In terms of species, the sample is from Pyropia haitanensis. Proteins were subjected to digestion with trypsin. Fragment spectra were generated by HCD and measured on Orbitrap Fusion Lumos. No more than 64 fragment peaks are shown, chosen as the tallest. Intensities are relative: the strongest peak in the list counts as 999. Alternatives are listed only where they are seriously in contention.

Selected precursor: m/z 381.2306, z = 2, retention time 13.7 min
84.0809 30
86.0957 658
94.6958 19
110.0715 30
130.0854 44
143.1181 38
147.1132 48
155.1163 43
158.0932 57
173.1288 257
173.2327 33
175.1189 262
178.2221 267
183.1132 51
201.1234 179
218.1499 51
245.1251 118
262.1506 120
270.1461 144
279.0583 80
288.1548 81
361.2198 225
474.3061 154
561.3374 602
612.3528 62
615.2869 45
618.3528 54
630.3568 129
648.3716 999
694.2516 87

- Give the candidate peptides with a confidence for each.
  ISSLVSR
How sure: 0.99
Other possibilities: -

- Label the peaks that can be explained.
  175.1189 y(1), 262.1506 y(2), 361.2198 y(3), 474.3061 y(4), 561.3374 y(5), 648.3716 y(6), 201.1234 b(2), 288.1548 b(3), 158.0932 y(1)-NH3, 245.1251 y(2)-NH3, 630.3568 y(6)-H2O, 183.1132 b(2)-H2O, 270.1461 b(3)-H2O, 173.1288 a(2), 86.0957 imm(L/I)

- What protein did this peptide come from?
  Uncharacterized protein (I4F81_003392, A0ACC3BS32, Pyropia yezoensis), residues 80 to 86.

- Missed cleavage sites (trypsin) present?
  Missed sites: 0.